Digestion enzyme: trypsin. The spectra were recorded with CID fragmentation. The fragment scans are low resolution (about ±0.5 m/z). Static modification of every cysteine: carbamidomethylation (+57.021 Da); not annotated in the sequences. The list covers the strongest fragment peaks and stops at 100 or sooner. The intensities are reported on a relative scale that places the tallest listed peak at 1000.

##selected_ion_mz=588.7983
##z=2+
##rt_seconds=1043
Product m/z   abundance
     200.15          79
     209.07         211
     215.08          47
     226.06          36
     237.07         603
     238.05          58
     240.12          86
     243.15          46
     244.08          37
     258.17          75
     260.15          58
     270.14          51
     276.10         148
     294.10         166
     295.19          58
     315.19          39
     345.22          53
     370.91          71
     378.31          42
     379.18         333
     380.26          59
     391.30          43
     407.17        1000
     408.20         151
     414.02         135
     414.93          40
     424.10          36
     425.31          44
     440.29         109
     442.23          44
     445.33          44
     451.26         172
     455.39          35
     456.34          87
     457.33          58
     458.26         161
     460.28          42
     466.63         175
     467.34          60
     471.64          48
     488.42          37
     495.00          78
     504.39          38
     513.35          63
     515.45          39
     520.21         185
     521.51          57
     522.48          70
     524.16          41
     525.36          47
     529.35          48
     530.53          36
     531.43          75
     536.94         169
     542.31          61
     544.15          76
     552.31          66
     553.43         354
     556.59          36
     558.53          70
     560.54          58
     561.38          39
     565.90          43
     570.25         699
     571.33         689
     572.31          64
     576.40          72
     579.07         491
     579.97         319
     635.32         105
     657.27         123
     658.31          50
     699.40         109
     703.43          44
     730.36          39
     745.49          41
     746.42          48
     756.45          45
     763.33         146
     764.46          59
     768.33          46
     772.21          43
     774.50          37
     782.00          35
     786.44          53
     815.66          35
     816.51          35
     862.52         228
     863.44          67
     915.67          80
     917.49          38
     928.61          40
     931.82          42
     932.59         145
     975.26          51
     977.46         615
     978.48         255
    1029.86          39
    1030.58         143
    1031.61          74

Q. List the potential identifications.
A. AKDVQDEMLK [very strong]

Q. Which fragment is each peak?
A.
| m/z | ion |
|---|---|
| 200.15 | b2 |
| 243.15 | y2-17 |
| 260.15 | y2 |
| 315.19 | b3 |
| 391.30 | y3 |
| 520.21 | y4 |
| 524.16 | b5-18 |
| 542.31 | b5 |
| 553.43 | y9^2 |
| 635.32 | y5 |
| 657.27 | b6 |
| 658.31 | b6+i |
| 763.33 | y6 |
| 764.46 | y6+i |
| 768.33 | b7-18 |
| 862.52 | y7 |
| 863.44 | y7+i |
| 977.46 | y8 |
| 978.48 | y8+i |
| 1030.58 | b9 |
| 1031.61 | b9+i |

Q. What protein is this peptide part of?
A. 3-oxoacyl-[acyl-carrier-protein] reductase FabG (fabG, P51831), residues 196 to 205.